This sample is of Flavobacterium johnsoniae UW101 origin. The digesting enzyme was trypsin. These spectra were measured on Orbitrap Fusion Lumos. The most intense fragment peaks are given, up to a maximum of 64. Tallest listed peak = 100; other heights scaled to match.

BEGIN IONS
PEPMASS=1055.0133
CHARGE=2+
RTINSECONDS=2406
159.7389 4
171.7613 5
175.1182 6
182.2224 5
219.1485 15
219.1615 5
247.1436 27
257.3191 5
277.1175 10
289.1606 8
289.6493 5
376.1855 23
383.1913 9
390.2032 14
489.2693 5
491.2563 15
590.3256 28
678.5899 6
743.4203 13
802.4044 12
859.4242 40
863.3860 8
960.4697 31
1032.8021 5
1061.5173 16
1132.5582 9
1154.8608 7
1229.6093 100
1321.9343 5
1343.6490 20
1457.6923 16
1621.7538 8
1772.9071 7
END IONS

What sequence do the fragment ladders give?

The precursor's neutral mass is 2108.012 Da, given m/z 1055.0133 and charge 2+.

y-ion series, C-terminus onward, starting at 19.018 (water plus a proton):
y1 175.1182: +156.1004 = R
y ion 289.1606: +114.0424 = maybe N, or G + G
y ion 491.2563: +202.0957 = possibly A + M, or T + T
y ion 590.3256: +99.0693 = V
y ion 802.4044: +212.0788 = possibly D + P
y ion 859.4242: +57.0198 = G
y ion 960.4697: +101.0455 = T
y ion 1061.5173: +101.0476 = T
y ion 1132.5582: +71.0409 = A
y ion 1229.6093: +97.0511 = P
y ion 1343.6490: +114.0397 = N
y ion 1457.6923: +114.0433 = N
From the final y ion to the whole peptide (MH+): 651.33 = a gap (residues unknown)

In the b series, reading runs from the N-terminus and begins at a proton (1.007):
b2 247.1436: +246.1363 = possibly F + V
b3 376.1855: +129.0419 = E
b4 489.2693: +113.0838 = L/I

From b 489.2693, y 1457.6923 and the neutral mass: 163.07 = Y

Together the steps give [246.1363]ELYNNPATTG[212.0788]V[202.0957][114.0424]R, with each open stretch written as its mass. Read L as L or I.

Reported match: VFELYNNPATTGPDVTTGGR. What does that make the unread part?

- VF: calculated 246.137, observed 246.1363
- PD: calculated 212.080, observed 212.0788
- TT: calculated 202.095, observed 202.0957
- GG: calculated 114.043, observed 114.0424
Its calculated mass is 2108.017 Da, and the precursor gives 2108.012.

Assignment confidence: high, 99%
Interpreted peaks: 175.12 [y_1], 219.15 [a_2], 247.14 [b_2], 277.12 [int FE], 289.16 [y_3], 376.19 [b_3], 390.20 [int FEL], 489.27 [b_4], 491.26 [y_5], 590.33 [y_6], 802.40 [y_8], 859.42 [y_9], 863.39 [b_7-NH3], 960.47 [y_10], 1061.52 [y_11], 1132.56 [y_12], 1229.61 [y_13], 1343.65 [y_14], 1457.69 [y_15]